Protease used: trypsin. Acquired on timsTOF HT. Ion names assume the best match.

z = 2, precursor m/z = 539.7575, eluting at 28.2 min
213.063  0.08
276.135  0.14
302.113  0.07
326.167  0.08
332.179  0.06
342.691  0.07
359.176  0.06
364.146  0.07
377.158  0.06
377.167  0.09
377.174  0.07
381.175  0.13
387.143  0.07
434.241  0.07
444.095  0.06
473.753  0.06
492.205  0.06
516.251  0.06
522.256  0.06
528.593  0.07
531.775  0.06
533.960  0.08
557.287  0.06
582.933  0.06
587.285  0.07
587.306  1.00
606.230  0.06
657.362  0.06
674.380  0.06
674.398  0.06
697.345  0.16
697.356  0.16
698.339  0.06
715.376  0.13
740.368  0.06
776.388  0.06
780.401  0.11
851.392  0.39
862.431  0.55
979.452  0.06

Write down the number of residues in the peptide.
9 amino acid residues.

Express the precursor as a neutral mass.
M = (m/z − 1.00728) × 2 = 1077.500 Da.

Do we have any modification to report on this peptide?
None to report.

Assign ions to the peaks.
377.17	y3 +DDK
587.31	y5 +PI
862.43	y7 +FQ
364.15	b3 +SEF
492.21	b4 +Q
697.36	y6-H2O
698.34	y6-NH3
276.14	internal-FQ

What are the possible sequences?
SEFQPIDDK [0.98]

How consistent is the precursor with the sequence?
m/z (calc) = 539.7562; error = +2.4 ppm.

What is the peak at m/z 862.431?
The peak at m/z 862.431 is y7: the last 7 residues (FQPIDDK), charge 1+.

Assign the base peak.
m/z 587.306 is assigned as y5, that is, the last 5 residues (PIDDK), charge 1+.